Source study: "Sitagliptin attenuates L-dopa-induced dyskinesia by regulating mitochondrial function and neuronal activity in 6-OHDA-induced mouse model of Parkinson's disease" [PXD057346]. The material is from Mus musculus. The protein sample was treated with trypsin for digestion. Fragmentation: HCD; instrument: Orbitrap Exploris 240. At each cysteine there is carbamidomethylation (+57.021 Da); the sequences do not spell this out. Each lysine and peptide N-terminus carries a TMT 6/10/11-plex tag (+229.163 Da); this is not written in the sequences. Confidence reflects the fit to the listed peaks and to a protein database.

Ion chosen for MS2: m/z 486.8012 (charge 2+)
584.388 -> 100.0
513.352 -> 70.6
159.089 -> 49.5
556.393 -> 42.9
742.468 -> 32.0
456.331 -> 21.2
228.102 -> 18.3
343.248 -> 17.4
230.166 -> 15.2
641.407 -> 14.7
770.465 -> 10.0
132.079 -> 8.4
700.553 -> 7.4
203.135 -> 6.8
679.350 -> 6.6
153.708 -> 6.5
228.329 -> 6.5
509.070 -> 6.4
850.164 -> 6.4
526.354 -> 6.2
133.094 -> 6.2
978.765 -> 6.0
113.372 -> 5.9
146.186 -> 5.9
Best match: ILGAWLA
ID confidence: fairly high, 95%
Lower-ranked matches: -
PTMs: only the fixed ones
Calculated mass: 971.6007 Da
Error: -13.2 ppm
Share of listed intensity explained: 77%
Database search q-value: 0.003
Precursor neutral mass: 971.588 Da
Order not shown by the fragments: L6-A7
Assigned peaks:
584.39 b4
513.35 b3
159.09 W immonium
556.39 a4
742.47 a5
456.33 b2
343.25 b1
230.17 tag ion
770.47 b5
203.14 y2